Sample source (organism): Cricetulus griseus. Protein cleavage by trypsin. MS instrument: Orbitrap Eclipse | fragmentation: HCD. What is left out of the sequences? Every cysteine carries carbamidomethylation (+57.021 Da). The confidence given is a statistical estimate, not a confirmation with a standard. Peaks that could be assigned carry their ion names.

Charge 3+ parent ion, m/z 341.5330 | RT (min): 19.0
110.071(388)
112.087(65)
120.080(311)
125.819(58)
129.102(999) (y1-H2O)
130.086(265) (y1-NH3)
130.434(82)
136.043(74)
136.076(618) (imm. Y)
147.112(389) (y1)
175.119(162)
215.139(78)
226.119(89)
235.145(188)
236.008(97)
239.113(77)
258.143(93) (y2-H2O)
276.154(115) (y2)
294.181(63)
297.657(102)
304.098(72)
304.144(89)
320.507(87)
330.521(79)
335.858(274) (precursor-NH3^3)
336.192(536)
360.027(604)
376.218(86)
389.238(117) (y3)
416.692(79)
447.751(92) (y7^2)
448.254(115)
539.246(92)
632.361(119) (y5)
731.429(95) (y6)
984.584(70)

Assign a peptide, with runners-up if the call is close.
KYVDKLEK 99%